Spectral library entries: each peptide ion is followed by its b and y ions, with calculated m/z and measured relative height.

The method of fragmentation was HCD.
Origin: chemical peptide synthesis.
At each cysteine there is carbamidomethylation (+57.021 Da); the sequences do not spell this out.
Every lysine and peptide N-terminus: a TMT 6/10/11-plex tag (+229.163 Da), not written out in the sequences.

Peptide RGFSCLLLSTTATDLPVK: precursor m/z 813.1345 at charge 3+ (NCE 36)
286.702 70 y3^2
343.244 10 y4^2
376.276 260 y1
386.271 10 b1
419.216 70 b5^2
475.344 100 y2
475.758 180 b6^2
532.300 400 b7^2
572.397 999 y3
588.842 270 b8^2
632.358 180 b9^2
682.882 70 b10^2
685.481 280 y4
733.405 80 b11^2
768.924 60 b12^2
800.508 130 y5
819.448 40 b13^2
837.424 20 b5
876.961 400 b14^2
901.556 170 y6
933.503 60 b15^2
950.508 100 b6
972.593 100 y7
1063.592 140 b7
1073.640 60 y8
1174.688 30 y9
1176.676 80 b8
1261.720 40 y10
1263.708 40 b9
1364.756 20 b10
1465.803 10 b11
1752.915 40 b14

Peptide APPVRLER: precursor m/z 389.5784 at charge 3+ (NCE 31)
175.119 583 y1
209.126 14 y3^2
287.177 28 y4^2
301.207 999 b1
304.162 83 y2
375.745 153 b5^2
385.238 42 y6^2
398.260 319 b2
417.246 264 y3
432.287 28 b6^2
433.764 680 y7^2
496.808 278 b7^2
594.381 69 b4
769.468 28 y6
866.521 28 y7

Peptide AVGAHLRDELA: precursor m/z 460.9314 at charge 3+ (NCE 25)
203.139 61 y2
301.207 20 b1
333.200 283 b5^2
389.742 40 b6^2
400.276 20 b2
427.230 192 y7^2
457.297 101 b3
462.749 20 y8^2
467.793 30 b7^2
525.306 111 b8^2
528.334 333 b4
589.828 999 b9^2
603.310 101 y5
646.370 696 b10^2
716.394 232 y6
853.453 30 y7

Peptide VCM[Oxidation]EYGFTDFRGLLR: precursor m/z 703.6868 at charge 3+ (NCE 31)
175.119 170 y1
288.203 20 y2
329.239 70 b1
381.243 999 y6^2
438.756 10 y7^2
458.309 50 y4
489.269 30 b2
591.325 20 y10^2
636.305 10 b3
672.857 140 y11^2
737.378 20 y12^2
761.478 20 y6
765.347 90 b4
826.376 10 b11^2
890.911 40 y14^2
911.429 20 b13^2
928.411 20 b5
967.971 80 b14^2
985.432 50 b6
1132.500 10 b7
1348.575 160 b9

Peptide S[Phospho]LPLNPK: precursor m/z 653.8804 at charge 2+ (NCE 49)
376.276 380 y1
397.169 180 b1
473.328 999 y2
587.371 110 y3
700.456 30 y4
797.508 60 y5

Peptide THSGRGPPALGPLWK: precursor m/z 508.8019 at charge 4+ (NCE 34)
281.681 20 y2^2
308.173 20 b7^3
340.524 20 b8^3
364.203 40 b9^3
376.276 340 y1
386.750 80 y4^2
401.898 20 b10^3
415.260 10 y5^2
420.905 50 b11^3
453.256 20 b12^3
461.756 20 b7^2
510.283 20 b8^2
545.801 440 b9^2
552.977 20 b14^3
562.355 569 y2
602.343 180 b10^2
630.854 999 b11^2
675.439 100 y3
679.381 40 b12^2
735.923 100 b13^2
772.492 20 y4
829.513 10 y5

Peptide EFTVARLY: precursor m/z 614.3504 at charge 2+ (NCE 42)
182.081 170 y1
295.165 230 y2
311.190 20 y5^2
359.213 629 b1
435.248 40 y7^2
451.266 80 y3
467.271 430 b6^2
506.281 390 b2
522.303 110 y4
523.813 40 b7^2
607.329 999 b3
621.372 80 y5
706.397 719 b4
722.420 150 y6
777.434 380 b5
869.488 330 y7

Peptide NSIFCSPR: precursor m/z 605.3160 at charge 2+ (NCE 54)
175.119 260 y1
272.172 200 y2
344.213 400 b1
359.204 70 y3
431.245 999 b2
519.234 30 y4
544.329 420 b3
666.303 20 y5
691.398 110 b4
779.387 10 y6
866.419 10 y7

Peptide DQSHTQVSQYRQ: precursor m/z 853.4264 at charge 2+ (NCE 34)
345.197 999 b1
390.704 90 y6^2
454.733 170 y7^2
463.730 290 b6^2
466.241 100 y3
473.256 420 b2
513.264 210 b7^2
560.288 480 b3
620.810 170 b9^2
681.331 450 y5
697.347 380 b4
702.341 140 b10^2
780.400 719 y6
798.394 150 b5
908.458 340 y7
926.453 280 b6
1009.506 500 y8
1025.521 300 b7
1146.565 360 y9
1233.597 320 y10
1361.656 509 y11

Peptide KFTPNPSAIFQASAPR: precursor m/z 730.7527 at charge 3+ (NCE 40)
172.108 10 y3^2
175.119 240 y1
272.172 220 y2
294.218 230 b1^2
343.209 90 y3
367.752 380 b2^2
418.276 769 b3^2
430.241 120 y4
466.802 30 b4^2
501.278 220 y5
523.824 999 b5^2
572.350 120 b6^2
587.428 340 b1
615.866 370 b7^2
629.337 260 y6
651.385 330 b8^2
707.927 120 b9^2
734.497 210 b2
776.405 619 y7
781.461 30 b10^2
835.544 220 b3
845.490 30 b11^2
889.489 320 y8
960.526 320 y9
1008.570 20 b15^2
1046.640 240 b5
1047.558 270 y10
1144.611 519 y11
1230.725 30 b7
1258.654 90 y12
1301.762 30 b8
1355.707 230 y13
1456.754 30 y14
1603.823 30 y15

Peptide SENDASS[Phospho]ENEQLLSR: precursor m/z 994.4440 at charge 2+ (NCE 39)
175.119 599 y1
262.151 180 y2
317.202 360 b1
375.235 110 y3
446.245 300 b2
488.319 130 y4
560.288 160 b3
616.378 300 y5
675.315 999 b4
745.420 70 y6
746.352 500 b5
833.384 100 b6
859.463 160 y7
988.506 70 y8